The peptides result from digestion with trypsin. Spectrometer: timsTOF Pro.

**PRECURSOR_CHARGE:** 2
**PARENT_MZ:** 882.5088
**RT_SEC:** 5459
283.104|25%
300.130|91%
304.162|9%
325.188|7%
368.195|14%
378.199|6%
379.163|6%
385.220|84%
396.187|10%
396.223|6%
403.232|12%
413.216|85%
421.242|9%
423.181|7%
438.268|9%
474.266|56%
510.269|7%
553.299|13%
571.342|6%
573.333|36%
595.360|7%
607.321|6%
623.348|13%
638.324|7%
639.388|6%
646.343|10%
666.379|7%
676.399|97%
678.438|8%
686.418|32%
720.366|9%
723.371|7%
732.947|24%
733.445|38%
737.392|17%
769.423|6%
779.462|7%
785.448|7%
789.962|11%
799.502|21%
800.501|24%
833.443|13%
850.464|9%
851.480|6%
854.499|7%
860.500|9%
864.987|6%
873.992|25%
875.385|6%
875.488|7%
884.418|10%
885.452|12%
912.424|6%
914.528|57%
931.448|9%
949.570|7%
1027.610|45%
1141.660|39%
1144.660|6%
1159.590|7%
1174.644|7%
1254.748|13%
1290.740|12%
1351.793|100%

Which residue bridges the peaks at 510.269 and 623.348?
Spacing 113.079 -> leucine or isoleucine (L/I), residue mass 113.084.

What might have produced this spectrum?
* GQNIPLNLDLLAVVER [90%]
* GQNIPLNLDLLVAVER [10%]

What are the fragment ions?
y12 at 1351.793; y12++ at 676.399; b3 at 300.130; b4 at 413.216; y3-H2O at 385.220; y8 at 914.528; y9 at 1027.610; y10 at 1141.660; y13++ isotope at 733.445; y5 at 573.333; y6 at 686.418; b3-NH3 at 283.104; p-NH3++ at 873.992; y13++ at 732.947; y7 at 799.502; b7 at 737.392; b6 at 623.348; y11 at 1254.748; b8-NH3 at 833.443; internal PLNLD at 553.299; y3 at 403.232; y14++ at 789.962; b4-NH3 at 396.187; b8 at 850.464; internal NIPL at 438.268; b7-NH3 at 720.366; y2 at 304.162; b5 at 510.269; a6 at 595.360; b11-NH3 at 1174.644; internal NIP at 325.188; internal PLNLDL at 666.379; y10++ at 571.342

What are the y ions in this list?
y2, y3, y5, y6, y7, y8, y9, y10, y11, y12, y13 and y14.

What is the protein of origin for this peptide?
Ufm1-specific protease 2 (EDS130_LOCUS12885, A0A814DXF7, Adineta ricciae), residues 130 to 145.